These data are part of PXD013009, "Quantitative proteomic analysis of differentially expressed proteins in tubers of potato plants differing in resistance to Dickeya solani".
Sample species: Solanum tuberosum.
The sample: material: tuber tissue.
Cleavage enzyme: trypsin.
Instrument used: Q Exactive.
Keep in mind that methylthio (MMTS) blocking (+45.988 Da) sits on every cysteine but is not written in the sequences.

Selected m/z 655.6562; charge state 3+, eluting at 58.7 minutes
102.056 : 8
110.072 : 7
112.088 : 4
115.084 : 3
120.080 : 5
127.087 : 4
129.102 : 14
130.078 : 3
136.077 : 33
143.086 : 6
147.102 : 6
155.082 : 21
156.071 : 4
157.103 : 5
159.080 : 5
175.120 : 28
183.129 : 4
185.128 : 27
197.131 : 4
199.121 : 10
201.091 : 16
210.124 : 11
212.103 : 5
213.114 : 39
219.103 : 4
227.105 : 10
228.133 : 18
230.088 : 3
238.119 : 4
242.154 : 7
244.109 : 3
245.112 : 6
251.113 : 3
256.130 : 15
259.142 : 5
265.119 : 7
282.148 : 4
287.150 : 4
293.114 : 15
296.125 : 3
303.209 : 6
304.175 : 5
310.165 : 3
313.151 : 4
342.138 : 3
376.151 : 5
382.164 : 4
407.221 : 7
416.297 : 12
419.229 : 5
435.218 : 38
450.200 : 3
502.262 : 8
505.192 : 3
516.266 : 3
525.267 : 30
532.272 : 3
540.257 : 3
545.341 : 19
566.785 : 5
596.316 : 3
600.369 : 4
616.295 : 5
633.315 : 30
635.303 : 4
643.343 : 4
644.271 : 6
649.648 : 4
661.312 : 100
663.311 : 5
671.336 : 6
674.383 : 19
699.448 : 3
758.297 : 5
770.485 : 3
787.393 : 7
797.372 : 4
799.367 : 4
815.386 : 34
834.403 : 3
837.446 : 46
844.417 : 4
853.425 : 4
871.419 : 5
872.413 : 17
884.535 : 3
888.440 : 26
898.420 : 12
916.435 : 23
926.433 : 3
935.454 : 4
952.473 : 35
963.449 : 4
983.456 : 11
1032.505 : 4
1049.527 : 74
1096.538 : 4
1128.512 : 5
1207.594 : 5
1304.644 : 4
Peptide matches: {"RFMPEPGTPDYEELKR": "high, 99%"}
Modifications: none
Elemental formula: C87H133N23O27S
Mass error: +0.3 ppm
Cleavages seen: 13 of 15
Order not shown by the fragments: R1-F2, L14-K15
Labelled peaks: {"102.06": "imm E", "112.09": "imm R-NH3", "120.08": "imm F", "127.09": "int. PG-CO", "136.08": "imm Y", "155.08": "int. PG", "175.12": "y1", "227.11": "int. PE", "238.12": "int. PGT-H2O", "256.13": "int. PGT", "265.12": "int. YE-CO", "287.15": "b2-NH3", "293.11": "int. YE", "304.18": "b2", "376.15": "int. PDY", "407.22": "a3", "416.30": "y3", "419.23": "y6²⁺", "435.22": "b3", "505.19": "int. PDYE", "516.27": "y8-H2O²⁺", "525.27": "y8²⁺", "532.27": "b4", "545.34": "y4", "566.79": "y9-H2O²⁺", "633.32": "a5", "649.65": "precursor-H2O³⁺", "661.31": "b5", "674.38": "y5", "787.39": "a7", "797.37": "b7-H2O", "815.39": "b7", "837.45": "y6", "888.44": "a8", "898.42": "b8-H2O", "916.44": "b8", "935.45": "y7-NH3", "952.47": "y7", "1032.51": "y8-NH3", "1049.53": "y8", "1128.51": "b10", "1207.59": "y10", "1304.64": "y11"}